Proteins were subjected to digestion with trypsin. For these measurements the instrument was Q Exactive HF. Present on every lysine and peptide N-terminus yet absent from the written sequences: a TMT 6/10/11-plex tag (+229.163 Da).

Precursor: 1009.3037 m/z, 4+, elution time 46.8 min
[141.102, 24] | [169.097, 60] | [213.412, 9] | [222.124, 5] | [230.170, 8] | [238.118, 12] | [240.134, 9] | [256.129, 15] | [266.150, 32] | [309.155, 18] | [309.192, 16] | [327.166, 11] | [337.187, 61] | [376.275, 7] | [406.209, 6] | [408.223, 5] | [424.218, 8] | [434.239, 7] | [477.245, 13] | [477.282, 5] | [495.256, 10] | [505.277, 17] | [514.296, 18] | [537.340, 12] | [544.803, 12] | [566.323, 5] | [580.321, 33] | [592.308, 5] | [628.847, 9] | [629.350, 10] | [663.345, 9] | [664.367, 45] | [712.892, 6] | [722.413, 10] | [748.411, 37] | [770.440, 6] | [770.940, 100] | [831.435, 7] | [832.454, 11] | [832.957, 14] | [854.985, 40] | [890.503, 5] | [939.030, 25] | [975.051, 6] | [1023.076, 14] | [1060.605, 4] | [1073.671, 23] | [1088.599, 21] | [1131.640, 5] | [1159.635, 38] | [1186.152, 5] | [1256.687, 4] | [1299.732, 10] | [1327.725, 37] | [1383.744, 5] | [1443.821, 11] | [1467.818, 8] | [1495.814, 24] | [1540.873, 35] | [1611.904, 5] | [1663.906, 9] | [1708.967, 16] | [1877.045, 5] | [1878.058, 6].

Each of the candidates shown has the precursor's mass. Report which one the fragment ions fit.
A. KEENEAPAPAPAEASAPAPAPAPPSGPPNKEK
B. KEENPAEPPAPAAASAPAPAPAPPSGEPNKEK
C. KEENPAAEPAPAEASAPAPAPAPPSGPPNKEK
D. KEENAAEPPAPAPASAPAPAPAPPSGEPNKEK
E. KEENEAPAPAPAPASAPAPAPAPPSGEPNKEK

Final answer: E, KEENEAPAPAPAPASAPAPAPAPPSGEPNKEK. Ion matches (b and y): 17 for A, 17 for B, 11 for C, 23 for D and 29 for E.

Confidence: 99%
Assignments: 376.275: y1 +K, 1073.671: y5, 537.340: y5++, 1443.821: y9, 722.413: y9++, 1540.873: y10 +P, 770.940: y10++, 514.296: y10+++, 1611.904: y11 +A, 1708.967: y12 +P, 854.985: y12++, 890.503: y13++ +A, 1877.045: y14 +P, 939.030: y14++, 1023.076: y16++ +PA, 1186.152: y20++, 1088.599: b5, 544.803: b5++, 1159.635: b6 +A, 580.321: b6++, 1256.687: b7 +P, 628.847: b7++, 1327.725: b8 +A, 664.367: b8++, 712.892: b9++ +P, 1495.814: b10 +A, 748.411: b10++, 1663.906: b12 +PA, 832.454: b12++, 1060.605: a5, 1131.640: a6, 1299.732: a8, 1467.818: a10, 141.102: internal AP-CO, 169.097: internal AP, 238.118: internal PAS-H2O, 240.134: internal APA, 256.129: internal PAS, 266.150: internal PAP, 327.166: internal APAS, 337.187: internal APAP, 424.218: internal PAPAS, 434.239: internal PAPAP, 495.256: internal PAPASA, 505.277: internal PAPAPA, 230.170: tag ion, 629.350: b7++ M+1, 832.957: b12++ M+1, 1878.058: y14 M+1